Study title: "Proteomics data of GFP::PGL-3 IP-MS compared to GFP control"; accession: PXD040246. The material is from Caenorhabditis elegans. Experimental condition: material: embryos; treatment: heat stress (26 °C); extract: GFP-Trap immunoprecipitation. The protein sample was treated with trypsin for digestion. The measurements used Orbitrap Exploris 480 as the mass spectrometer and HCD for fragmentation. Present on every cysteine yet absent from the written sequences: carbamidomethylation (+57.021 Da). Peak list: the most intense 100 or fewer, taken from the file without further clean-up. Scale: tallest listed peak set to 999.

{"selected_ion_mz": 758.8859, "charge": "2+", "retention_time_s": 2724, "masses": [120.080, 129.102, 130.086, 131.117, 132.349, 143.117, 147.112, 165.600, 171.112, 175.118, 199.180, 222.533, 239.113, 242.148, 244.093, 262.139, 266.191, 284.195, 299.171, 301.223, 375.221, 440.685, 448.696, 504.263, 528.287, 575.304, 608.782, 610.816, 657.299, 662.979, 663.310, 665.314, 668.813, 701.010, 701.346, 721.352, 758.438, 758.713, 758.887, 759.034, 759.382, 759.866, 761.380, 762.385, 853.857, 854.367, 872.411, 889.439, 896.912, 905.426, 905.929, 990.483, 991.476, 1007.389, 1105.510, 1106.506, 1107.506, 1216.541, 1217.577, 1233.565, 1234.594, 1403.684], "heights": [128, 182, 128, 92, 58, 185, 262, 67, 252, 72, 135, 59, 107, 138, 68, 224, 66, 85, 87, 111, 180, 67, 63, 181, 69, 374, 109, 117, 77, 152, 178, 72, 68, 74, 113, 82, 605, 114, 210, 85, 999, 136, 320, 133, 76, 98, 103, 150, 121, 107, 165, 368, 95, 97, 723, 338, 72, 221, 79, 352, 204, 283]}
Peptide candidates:
  IGLQDTQWAELDK (confidence 99%)
Mods: none
Molecular formula: C67H105N17O23
Theoretical neutral mass: 1515.7569 Da
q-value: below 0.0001
Protein match: Laminin-like protein lam-2 (lam-2, Q18823)
Residues: 540-552
Species: Caenorhabditis elegans
Observed mass: 1515.757 Da
Stretches of unproven order: none
Peak labels: 129.102 y1-18, 130.086 y1-17, 143.117 a2, 147.112 y1, 171.112 b2, 242.148 internal LQ, 244.093 internal QD, 262.139 y2, 284.195 b3, 299.171 internal GLQ, 375.221 y3, 504.263 y4, 575.304 y5, 665.314 y11-17^2+, 758.887 p^2+, 761.380 y6, 762.385 y6 iso1, 872.411 y7-17, 889.439 y7, 990.483 y8, 1105.510 y9, 1106.506 y9 iso1, 1107.506 y9 iso2, 1216.541 y10-17, 1233.565 y10, 1403.684 y12